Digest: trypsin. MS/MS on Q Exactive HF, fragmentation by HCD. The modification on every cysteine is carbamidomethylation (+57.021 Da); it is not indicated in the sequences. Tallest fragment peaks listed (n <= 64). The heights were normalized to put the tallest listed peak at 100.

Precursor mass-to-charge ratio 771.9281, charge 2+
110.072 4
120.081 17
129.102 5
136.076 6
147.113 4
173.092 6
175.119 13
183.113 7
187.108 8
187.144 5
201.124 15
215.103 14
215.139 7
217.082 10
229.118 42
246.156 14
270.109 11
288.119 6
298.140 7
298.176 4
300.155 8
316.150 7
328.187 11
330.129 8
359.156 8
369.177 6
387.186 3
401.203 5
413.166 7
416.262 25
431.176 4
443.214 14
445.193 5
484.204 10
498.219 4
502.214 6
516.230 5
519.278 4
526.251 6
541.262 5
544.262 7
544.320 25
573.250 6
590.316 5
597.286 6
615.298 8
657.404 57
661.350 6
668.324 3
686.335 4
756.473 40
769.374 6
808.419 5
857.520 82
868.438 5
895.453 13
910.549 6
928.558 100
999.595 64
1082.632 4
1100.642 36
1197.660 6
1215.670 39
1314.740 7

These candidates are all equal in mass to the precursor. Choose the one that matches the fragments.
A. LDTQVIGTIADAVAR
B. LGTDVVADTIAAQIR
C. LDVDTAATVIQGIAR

C: LDVDTAATVIQGIAR. Count of matched b and y ions: 5 for A, 3 for B and 18 for C.

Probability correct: 0.99
Explained peaks: 173.092 is int. TA, 175.119 is y1, 187.108 is int. DV-CO, 201.124 is a2, 215.103 is int. DV, 217.082 is int. DT, 229.118 is b2, 246.156 is y2, 270.109 is int. DTA-H2O, 288.119 is int. DTA, 298.140 is int. VDT-H2O, 316.150 is int. VDT, 328.187 is b3, 330.129 is int. DVD, 359.156 is int. DTAA, 387.186 is int. VDTA, 416.262 is y4, 431.176 is int. DVDT, 443.214 is b4, 526.251 is b5-H2O, 544.262 is b5, 544.320 is y5, 597.286 is b6-H2O, 615.298 is b6, 657.404 is y6, 668.324 is b7-H2O, 686.335 is b7, 756.473 is y7, 769.374 is b8-H2O, 857.520 is y8, 868.438 is b9-H2O, 910.549 is y9-H2O, 928.558 is y9, 999.595 is y10, 1082.632 is y11-H2O, 1100.642 is y11, 1197.660 is y12-H2O, 1215.670 is y12, 1314.740 is y13